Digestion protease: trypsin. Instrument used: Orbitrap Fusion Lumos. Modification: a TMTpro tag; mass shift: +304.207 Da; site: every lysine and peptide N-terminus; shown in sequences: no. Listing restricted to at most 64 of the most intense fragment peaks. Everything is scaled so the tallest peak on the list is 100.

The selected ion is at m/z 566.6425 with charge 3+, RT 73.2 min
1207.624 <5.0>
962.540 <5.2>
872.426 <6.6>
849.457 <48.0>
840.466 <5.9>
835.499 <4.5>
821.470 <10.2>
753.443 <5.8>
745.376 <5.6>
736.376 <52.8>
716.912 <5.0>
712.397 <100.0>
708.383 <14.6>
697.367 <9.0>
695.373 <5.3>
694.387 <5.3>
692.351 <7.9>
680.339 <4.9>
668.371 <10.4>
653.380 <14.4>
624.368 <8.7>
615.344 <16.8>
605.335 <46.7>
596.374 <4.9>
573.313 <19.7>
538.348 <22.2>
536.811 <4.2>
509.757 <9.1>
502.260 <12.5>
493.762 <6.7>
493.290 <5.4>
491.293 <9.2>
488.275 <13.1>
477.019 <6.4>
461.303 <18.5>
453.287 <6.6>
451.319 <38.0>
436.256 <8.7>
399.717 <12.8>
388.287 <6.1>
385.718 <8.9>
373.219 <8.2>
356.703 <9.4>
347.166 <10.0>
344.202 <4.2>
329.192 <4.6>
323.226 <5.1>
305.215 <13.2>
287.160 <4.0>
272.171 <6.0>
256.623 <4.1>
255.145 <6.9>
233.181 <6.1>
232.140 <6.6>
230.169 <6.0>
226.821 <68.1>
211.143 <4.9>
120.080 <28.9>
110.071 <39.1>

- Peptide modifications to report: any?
  No, there is none to report.

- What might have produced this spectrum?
  WNMLHPLETPR - 99%

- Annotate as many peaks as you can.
  110.071 -> imm(H), 211.143 -> int. PL, 255.145 -> y2-NH3, 272.171 -> y2, 305.215 -> whole tag, 356.703 -> y6^2, 373.219 -> y3, 491.293 -> b1, 493.762 -> b5^2, 502.260 -> y4, 605.335 -> b2, 615.344 -> y5, 694.387 -> y6-H2O, 695.373 -> y6-NH3, 708.383 -> a3, 712.397 -> y6, 736.376 -> b3, 821.470 -> a4, 849.457 -> b4, 962.540 -> y8, 1207.624 -> y10

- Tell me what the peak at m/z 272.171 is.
  The identity of the m/z 272.171 peak is y2: the last 2 residues (PR), charge 1+.

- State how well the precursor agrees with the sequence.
  The expected m/z is 566.6421, making the error +0.8 ppm.